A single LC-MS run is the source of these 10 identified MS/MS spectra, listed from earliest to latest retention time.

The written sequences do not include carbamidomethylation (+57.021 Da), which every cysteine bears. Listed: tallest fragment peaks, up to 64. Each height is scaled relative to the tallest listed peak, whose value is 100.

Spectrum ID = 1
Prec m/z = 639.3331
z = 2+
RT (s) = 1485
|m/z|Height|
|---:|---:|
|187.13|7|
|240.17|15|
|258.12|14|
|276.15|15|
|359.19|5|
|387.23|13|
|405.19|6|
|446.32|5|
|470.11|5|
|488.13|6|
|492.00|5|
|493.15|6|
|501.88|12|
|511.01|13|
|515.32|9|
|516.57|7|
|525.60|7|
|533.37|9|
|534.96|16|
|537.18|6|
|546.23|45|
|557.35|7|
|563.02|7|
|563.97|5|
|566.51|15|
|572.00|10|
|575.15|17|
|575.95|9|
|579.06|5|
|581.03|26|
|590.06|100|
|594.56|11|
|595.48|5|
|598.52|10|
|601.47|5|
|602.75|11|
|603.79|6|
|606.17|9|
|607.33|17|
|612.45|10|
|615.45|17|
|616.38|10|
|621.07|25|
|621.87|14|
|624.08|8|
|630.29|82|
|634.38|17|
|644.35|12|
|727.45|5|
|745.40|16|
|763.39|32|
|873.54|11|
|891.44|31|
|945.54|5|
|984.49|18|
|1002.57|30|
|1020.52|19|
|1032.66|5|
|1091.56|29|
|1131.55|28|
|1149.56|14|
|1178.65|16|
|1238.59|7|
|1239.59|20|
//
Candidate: VSAEKETKEEK
Confidence in the match: 99%
Other possibilities: none in contention
Explained intensity: 64% | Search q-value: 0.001
Annotation: 590.06: y10^2+; 630.29: p-H2O^2+; 546.23: y9^2+; 763.39: y6; 891.44: y7; 1002.57: b9; 1091.56: y9; 1131.55: b10; 1020.52: y8; 984.49: b9-H2O; 634.38: y5; 1178.65: y10; 745.40: b7; 276.15: y2; 566.51: b10^2+; 240.17: b3-H2O; 258.12: b3; 387.23: b4; 511.01: y8^2+; 501.88: b9^2+ or y8-H2O^2+; 644.35: b6; 873.54: b8; 515.32: b5; 533.37: y4; 187.13: b2; 405.19: y3; 727.45: b7-H2O; 359.19: a4; 446.32: y7^2+

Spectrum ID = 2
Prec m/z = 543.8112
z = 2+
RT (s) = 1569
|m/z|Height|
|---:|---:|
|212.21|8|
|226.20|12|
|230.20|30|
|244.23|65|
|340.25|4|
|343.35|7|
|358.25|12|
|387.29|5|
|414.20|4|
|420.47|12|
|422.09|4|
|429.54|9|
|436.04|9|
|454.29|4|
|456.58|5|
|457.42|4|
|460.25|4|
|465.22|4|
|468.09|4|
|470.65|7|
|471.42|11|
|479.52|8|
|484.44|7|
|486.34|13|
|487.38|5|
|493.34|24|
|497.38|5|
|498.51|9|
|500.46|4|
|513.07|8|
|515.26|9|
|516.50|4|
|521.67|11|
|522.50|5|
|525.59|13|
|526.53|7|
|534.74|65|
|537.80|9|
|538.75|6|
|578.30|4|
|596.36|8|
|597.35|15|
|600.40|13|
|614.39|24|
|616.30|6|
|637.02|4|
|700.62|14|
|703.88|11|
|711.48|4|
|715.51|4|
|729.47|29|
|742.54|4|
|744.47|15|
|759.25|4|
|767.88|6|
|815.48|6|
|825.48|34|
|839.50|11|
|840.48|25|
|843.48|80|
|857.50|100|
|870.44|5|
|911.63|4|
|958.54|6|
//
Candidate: TKQEEKVPK
Confidence in the match: 99%
Other possibilities: none in contention
Explained intensity: 67% | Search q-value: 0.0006
Annotation: 857.50: y7; 843.48: b7; 534.74: p-H2O^2+; 244.23: y2; 825.48: b7-H2O; 230.20: b2; 729.47: y6; 840.48: y7-NH3; 493.34: y8^2+; 744.47: b6; 600.40: y5; 420.47: y7-H2O^2+; 226.20: y2-H2O; 358.25: b3; 471.42: y4; 839.50: y7-H2O; 429.54: y7^2+; 212.21: b2-H2O; 343.35: y3; 815.48: a7; 616.30: b5; 340.25: b3-H2O; 711.48: y6-H2O; 454.29: y4-NH3

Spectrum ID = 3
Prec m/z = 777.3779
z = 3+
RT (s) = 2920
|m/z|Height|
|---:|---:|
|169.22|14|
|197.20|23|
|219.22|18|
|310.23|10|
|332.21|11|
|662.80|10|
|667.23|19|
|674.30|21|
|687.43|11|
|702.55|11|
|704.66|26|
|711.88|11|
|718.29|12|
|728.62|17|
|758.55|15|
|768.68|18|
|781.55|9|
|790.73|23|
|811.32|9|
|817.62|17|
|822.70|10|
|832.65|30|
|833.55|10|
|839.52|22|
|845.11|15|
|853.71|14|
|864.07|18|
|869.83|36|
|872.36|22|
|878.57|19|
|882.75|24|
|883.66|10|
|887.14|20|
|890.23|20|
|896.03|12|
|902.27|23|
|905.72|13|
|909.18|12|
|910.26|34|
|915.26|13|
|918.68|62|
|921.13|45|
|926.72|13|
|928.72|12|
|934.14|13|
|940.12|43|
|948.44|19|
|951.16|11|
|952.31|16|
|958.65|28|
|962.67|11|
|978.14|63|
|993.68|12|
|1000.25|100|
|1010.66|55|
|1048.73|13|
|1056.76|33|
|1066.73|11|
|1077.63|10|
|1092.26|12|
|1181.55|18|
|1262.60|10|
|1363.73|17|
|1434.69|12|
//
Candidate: FAIYGDTKATGQEMNGKNWAK
Confidence in the match: 99%
Other possibilities: none in contention
Explained intensity: 32% | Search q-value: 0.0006
Annotation: 1000.25: y18^2+; 918.68: y17^2+; 1056.76: y19^2+; 832.65: y15^2+; 890.23: y16^2+; 948.44: y8; 667.23: b6; 219.22: b2; 817.62: y7; 728.62: y20^3+ or b20^3+; 1363.73: y12; 1092.26: y20^2+; 718.29: y13^2+; 1434.69: y13; 332.21: b3; 1077.63: y9; 1262.60: y11

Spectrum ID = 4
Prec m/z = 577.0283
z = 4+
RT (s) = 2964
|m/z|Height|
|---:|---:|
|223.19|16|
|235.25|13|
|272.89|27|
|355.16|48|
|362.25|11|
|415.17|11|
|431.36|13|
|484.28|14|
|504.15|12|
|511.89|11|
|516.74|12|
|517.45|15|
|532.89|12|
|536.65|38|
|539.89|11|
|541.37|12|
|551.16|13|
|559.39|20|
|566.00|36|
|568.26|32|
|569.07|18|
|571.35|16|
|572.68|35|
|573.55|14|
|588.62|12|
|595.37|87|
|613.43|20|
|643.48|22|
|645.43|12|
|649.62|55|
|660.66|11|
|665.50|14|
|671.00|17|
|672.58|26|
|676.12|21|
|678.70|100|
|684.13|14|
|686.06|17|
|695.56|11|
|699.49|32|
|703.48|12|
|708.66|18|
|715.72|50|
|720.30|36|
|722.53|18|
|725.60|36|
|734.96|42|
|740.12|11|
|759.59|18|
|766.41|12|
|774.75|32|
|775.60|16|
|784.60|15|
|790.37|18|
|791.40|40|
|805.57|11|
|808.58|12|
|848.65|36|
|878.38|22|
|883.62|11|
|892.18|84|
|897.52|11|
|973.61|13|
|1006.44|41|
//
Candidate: SGQSYSFVTRSEMEGDIKAGR
Confidence in the match: 90%
Other possibilities: none in contention
Explained intensity: 37% | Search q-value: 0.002
Annotation: 678.70: y18^3+; 595.37: y16^3+; 892.18: y16^2+; 649.62: y17^3+; 725.60: y13^2+; 848.65: y15^2+; 566.00: y15^3+; 572.68: p-H2O^4+; 774.75: y14^2+; 272.89: y5^2+ or b3; 665.50: b12^2+; 973.61: y17^2+; 431.36: y4

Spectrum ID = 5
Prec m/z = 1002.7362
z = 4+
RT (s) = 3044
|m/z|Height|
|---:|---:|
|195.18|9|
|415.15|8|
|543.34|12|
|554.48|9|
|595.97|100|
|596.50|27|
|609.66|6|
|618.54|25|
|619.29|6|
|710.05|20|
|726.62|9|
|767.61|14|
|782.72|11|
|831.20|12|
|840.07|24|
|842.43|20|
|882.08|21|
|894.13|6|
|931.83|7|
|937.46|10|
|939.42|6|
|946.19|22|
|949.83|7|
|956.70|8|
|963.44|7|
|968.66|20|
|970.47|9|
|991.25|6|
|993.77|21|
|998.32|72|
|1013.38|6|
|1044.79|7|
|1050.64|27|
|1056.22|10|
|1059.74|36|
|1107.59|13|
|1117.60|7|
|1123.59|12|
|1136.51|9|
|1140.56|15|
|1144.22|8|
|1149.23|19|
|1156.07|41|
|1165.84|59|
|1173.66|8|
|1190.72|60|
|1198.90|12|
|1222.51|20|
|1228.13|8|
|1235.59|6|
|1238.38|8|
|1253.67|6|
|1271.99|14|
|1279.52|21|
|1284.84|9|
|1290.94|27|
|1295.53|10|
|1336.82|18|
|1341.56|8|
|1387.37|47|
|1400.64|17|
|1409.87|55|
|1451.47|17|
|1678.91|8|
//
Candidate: HGGYKPSDQHKTDLNPDNLQGGDDLDPNYVLSSRVR
Confidence in the match: 99%
Other possibilities: none in contention
Explained intensity: 71% | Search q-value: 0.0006
Annotation: 595.97: y10^2+; 998.32: p-H2O^4+; 1190.72: y10; 1165.84: y21^2+; 1409.87: b26^2+; 1387.37: y25^2+; 1156.07: y31^3+; 1059.74: y19^2+ or b19^2+; 618.54: b11^2+; 840.07: b15^2+; 946.19: b17^2+ or y17^2+; 1279.52: y23^2+; 882.08: y16^2+; 842.43: b8; 1222.51: y22^2+; 710.05: y12^2+; 1336.82: y24^2+ or b12; 1400.64: b26-H2O^2+ or y12-H2O; 1451.47: y26^2+; 767.61: y13^2+; 1107.59: b10; 543.34: b5; 1198.90: y32^3+; 1123.59: b20^2+ or y30^3+; 1295.53: b24^2+; 970.47: b9; 554.48: b10^2+; 726.62: b13^2+; 195.18: b2; 1238.38: b23^2+; 1173.66: y10-NH3; 1678.91: b15; 415.15: b4; 1235.59: b11

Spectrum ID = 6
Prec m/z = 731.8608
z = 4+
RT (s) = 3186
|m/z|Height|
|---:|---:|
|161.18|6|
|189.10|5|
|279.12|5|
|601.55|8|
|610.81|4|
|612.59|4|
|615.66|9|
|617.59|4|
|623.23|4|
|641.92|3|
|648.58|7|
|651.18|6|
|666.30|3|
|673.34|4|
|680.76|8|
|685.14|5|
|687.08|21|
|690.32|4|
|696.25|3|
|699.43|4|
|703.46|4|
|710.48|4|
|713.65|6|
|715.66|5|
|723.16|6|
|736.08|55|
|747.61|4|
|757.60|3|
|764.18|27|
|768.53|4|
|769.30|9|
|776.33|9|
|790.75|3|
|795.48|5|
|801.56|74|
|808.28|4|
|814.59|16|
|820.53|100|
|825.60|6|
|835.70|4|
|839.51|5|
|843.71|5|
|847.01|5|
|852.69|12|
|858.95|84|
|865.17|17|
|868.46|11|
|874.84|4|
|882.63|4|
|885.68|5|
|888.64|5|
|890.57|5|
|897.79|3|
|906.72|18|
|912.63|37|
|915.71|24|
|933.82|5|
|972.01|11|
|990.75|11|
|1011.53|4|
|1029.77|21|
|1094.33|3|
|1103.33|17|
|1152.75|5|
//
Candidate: GMYDGPVFDLTTTPKGGTPAGSTRGSPTR
Confidence in the match: 99%
Other possibilities: none in contention
Explained intensity: 54% | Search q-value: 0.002
Annotation: 820.53: y25^3+; 801.56: y24^3+; 736.08: y22^3+; 764.18: y16^2+; 915.71: y19^2+; 687.08: y21^3+; 1029.77: y21^2+; 865.17: y18^2+; 1103.33: y22^2+; 814.59: y17^2+; 852.69: y26-H2O^3+; 972.01: y20^2+; 161.18: a2; 189.10: b2; 1152.75: y23^2+; 715.66: y15^2+; 673.34: y6

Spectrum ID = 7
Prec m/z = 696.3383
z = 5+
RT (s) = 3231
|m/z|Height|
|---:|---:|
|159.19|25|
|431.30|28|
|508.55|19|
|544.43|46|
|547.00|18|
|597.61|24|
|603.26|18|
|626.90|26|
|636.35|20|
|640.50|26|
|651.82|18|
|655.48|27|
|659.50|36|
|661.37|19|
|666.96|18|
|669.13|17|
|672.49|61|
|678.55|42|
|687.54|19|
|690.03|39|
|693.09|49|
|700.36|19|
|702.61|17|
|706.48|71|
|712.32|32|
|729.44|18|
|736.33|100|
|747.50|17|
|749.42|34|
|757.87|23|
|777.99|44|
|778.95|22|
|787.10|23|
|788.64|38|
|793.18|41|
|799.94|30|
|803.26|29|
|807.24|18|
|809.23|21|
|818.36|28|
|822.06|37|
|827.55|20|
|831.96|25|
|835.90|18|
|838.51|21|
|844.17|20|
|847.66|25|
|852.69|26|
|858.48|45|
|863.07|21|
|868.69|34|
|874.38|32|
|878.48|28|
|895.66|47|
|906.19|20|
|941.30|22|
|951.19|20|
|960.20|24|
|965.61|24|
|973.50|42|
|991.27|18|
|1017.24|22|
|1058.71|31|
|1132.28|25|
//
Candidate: HATRLPSNLDNLSHFSQGGTENQDWQLQQR
Confidence in the match: 99%
Other possibilities: none in contention
Explained intensity: 35% | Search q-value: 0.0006
Annotation: 672.49: y5; 693.09: p-H2O^5+; 544.43: y4; 858.48: y6; 973.50: y7; 678.55: b19^3+; 793.18: b22^3+; 659.50: b18^3+ or b6-NH3; 874.38: b24^3+; 712.32: b20^3+; 1058.71: b20-H2O^2+; 431.30: y3; 852.69: b15^2+; 1132.28: b21^2+; 159.19: Imm-W; 960.20: b17^2+; 1017.24: b19^2+; 951.19: b17-H2O^2+; 666.96: b12^2+

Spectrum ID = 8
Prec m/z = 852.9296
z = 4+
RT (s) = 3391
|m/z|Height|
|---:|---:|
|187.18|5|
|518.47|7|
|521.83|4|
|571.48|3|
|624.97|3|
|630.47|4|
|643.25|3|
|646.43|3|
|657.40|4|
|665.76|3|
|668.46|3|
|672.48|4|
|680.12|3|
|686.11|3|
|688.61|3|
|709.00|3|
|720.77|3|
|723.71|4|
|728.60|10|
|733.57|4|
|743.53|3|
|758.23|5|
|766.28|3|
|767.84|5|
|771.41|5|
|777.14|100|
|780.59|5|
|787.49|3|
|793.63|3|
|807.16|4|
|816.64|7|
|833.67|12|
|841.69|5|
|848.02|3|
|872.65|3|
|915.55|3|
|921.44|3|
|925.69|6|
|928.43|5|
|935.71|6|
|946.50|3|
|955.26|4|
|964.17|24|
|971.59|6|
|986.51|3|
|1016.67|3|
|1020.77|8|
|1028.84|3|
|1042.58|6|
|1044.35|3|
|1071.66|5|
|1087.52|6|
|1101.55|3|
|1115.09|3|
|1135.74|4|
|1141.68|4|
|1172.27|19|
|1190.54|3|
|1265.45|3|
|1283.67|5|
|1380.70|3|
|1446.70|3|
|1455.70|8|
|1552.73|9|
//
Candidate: ATKSPDEGAETPVYLALLPPGAEGPHGQYVSEK
Confidence in the match: 90%
Other possibilities: none in contention
Explained intensity: 41% | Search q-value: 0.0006
Annotation: 777.14: y15^2+; 833.67: y16^2+; 728.60: y14^2+; 1552.73: y15; 1455.70: y14; 1087.52: b11; 925.69: y18^2+; 780.59: b15^2+; 986.51: b10; 872.65: b17^2+; 1446.70: b14; 1101.55: y10

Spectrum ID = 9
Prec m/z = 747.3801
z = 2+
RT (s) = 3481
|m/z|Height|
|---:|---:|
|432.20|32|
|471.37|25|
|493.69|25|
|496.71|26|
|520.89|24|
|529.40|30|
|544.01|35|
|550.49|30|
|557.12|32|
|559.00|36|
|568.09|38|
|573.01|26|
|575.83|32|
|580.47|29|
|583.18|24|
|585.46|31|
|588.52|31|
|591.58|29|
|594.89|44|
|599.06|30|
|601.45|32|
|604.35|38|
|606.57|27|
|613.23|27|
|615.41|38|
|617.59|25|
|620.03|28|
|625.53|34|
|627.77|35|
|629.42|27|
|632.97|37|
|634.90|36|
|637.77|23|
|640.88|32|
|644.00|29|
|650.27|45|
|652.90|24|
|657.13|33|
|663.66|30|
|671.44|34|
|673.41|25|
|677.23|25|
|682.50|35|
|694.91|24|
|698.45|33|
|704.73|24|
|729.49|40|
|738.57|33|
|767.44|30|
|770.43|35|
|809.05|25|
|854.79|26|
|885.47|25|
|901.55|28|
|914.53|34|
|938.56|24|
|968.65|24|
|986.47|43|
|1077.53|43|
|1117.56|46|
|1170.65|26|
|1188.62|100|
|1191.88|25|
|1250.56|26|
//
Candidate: SKLEQAIDTMALSS
Confidence in the match: 98%
Other possibilities: none in contention
Explained intensity: 18% | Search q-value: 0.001
Annotation: 1188.62: b11; 1117.56: b10; 986.47: b9; 770.43: b7; 738.57: p-H2O^2+; 629.42: a6; 1170.65: b11-H2O; 885.47: b8; 694.91: b13^2+ or y13-H2O^2+

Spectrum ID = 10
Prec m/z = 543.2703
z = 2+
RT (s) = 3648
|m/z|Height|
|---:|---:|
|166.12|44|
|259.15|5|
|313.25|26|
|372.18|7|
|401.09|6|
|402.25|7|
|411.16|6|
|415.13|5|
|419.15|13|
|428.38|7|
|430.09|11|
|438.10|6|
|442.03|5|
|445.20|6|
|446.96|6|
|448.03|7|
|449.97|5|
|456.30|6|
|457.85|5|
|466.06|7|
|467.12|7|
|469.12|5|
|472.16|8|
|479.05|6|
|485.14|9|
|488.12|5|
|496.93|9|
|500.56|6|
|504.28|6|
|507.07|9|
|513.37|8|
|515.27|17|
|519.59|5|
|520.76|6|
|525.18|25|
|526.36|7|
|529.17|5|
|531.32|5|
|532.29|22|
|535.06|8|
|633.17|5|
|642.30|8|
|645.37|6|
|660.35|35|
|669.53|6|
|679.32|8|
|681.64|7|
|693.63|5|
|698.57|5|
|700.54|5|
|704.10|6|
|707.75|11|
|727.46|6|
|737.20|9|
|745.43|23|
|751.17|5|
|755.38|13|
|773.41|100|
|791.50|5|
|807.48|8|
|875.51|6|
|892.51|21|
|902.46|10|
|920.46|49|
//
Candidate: KLCEELFF
Confidence in the match: 95%
Other possibilities: none in contention
Explained intensity: 47% | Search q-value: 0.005
Annotation: 773.41: b6; 920.46: b7; 166.12: y1; 660.35: b5; 313.25: y2; 745.43: a6; 892.51: a7; 755.38: b6-H2O; 902.46: b7-H2O; 642.30: b5-H2O; 402.25: b3; 531.32: b4

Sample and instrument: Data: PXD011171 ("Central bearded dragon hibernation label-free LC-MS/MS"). Source organism: Pogona vitticeps. Digestion was done with trypsin. Mass spectrometer: Orbitrap Fusion Lumos. MS2 resolution: low (0.5 m/z tolerance).